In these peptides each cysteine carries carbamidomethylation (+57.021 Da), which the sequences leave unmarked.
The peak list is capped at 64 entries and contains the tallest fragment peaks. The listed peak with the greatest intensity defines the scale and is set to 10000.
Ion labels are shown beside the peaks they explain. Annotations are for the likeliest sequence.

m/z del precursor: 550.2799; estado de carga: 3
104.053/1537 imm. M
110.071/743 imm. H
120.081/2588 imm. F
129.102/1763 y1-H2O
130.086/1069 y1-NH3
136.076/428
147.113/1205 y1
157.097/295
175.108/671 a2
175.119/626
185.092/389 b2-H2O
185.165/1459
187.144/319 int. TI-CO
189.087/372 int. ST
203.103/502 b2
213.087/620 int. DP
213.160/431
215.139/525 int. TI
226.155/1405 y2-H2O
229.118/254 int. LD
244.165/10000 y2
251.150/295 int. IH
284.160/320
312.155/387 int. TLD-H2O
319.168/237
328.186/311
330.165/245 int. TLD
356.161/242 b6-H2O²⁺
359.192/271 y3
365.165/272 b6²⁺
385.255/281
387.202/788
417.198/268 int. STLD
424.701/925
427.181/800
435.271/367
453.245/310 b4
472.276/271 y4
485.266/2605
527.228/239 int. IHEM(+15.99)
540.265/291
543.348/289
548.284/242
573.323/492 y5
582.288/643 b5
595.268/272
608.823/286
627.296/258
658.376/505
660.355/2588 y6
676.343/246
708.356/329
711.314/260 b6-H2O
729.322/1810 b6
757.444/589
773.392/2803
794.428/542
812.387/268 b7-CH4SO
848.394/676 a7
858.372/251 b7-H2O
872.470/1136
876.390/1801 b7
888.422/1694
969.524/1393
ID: TTIHEM(+15.99)FLSTLDPK - 0.99
Mods: oxidation on M6
Elemental formula: C73H117N17O24S
Precursor mass error: +0.0 ppm
Protein match: Acyl-coenzyme A thioesterase 9, mitochondrial (ACOT9, Q9Y305)
Position in protein: 259-272
Organism: Homo sapiens
Neutral mass: 1647.818 Da
Stretches of unproven order: I3-H4
Probable co-eluting peptide: LVDPQEMLR/2 at m/z 550.79, with 175.12 (y1) | 213.16 (b2) | 328.19 (b3) | 548.28 (y4) | 676.34 (y5) | 773.39 (y6) | 888.42 (y7)

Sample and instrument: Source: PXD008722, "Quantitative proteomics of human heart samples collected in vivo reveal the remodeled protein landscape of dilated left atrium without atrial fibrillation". Species of origin: Homo sapiens. Sample conditions: material: right atrium biopsy; clinical group: mitral valve regurgitation; fraction: 5. Enzyme: trypsin. The spectra come from Q Exactive, and fragmentation was by HCD.